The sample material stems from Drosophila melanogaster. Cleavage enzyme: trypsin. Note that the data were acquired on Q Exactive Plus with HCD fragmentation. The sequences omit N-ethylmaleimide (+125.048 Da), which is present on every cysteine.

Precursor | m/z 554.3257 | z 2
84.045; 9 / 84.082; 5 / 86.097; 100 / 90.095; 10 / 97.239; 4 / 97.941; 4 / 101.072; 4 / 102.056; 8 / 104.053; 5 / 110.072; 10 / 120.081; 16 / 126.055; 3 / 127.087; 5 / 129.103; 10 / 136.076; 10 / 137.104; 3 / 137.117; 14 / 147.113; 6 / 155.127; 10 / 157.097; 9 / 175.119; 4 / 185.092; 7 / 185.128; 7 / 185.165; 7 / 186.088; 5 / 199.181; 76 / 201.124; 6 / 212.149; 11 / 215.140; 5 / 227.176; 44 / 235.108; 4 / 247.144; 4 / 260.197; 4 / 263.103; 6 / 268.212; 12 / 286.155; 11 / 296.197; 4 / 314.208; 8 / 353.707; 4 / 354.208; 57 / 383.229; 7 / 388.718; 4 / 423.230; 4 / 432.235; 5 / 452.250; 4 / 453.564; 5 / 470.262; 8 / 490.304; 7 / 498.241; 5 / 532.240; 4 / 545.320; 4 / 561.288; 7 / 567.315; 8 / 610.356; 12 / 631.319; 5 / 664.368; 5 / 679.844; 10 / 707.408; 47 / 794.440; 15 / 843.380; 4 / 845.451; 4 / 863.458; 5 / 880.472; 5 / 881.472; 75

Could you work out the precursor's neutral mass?
In daltons, 1106.637, from (m/z − 1.00728) × 2.

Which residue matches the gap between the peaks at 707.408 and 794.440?
The residue matching the gap of 87.032 is serine (S), residue mass 87.032.

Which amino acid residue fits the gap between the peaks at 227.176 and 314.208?
Gap 87.032: serine (S), residue mass 87.032.

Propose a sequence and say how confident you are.
LLSSPPSVAAR(+10)
ID confidence: 0.99
Also possible: none found

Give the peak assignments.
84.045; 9 [n/a] / 84.082; 5 [n/a] / 86.097; 100 [Imm-L/I] / 90.095; 10 [n/a] / 97.239; 4 [n/a] / 97.941; 4 [n/a] / 101.072; 4 [n/a] / 102.056; 8 [n/a] / 104.053; 5 [n/a] / 110.072; 10 [n/a] / 120.081; 16 [n/a] / 126.055; 3 [n/a] / 127.087; 5 [n/a] / 129.103; 10 [n/a] / 136.076; 10 [n/a] / 137.104; 3 [n/a] / 137.117; 14 [n/a] / 147.113; 6 [n/a] / 155.127; 10 [n/a] / 157.097; 9 [internal SP-CO] / 175.119; 4 [n/a] / 185.092; 7 [internal SP] / 185.128; 7 [y1] / 185.165; 7 [n/a] / 186.088; 5 [n/a] / 199.181; 76 [a2] / 201.124; 6 [internal LS] / 212.149; 11 [n/a] / 215.140; 5 [n/a] / 227.176; 44 [b2] / 235.108; 4 [n/a] / 247.144; 4 [n/a] / 260.197; 4 [n/a] / 263.103; 6 [n/a] / 268.212; 12 [n/a] / 286.155; 11 [n/a] / 296.197; 4 [b3-H2O] / 314.208; 8 [b3] / 353.707; 4 [n/a] / 354.208; 57 [y7++] / 383.229; 7 [b4-H2O] / 388.718; 4 [y8-H2O++] / 423.230; 4 [n/a] / 432.235; 5 [y9-H2O++] / 452.250; 4 [internal PPSVA] / 453.564; 5 [n/a] / 470.262; 8 [n/a] / 490.304; 7 [n/a] / 498.241; 5 [n/a] / 532.240; 4 [n/a] / 545.320; 4 [parent-H2O++] / 561.288; 7 [n/a] / 567.315; 8 [n/a] / 610.356; 12 [y6] / 631.319; 5 [n/a] / 664.368; 5 [b7-H2O] / 679.844; 10 [n/a] / 707.408; 47 [y7] / 794.440; 15 [y8] / 843.380; 4 [n/a] / 845.451; 4 [n/a] / 863.458; 5 [y9-H2O] / 880.472; 5 [n/a] / 881.472; 75 [y9]

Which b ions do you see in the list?
b2 and b3.

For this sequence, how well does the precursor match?
theoretical_mz=554.3234; error=+4.1 ppm.

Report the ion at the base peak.
At m/z 86.097 the ion is Imm-L/I, which denotes the immonium ion of leucine or isoleucine.

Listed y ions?
y1, y6, y7, y8 and y9.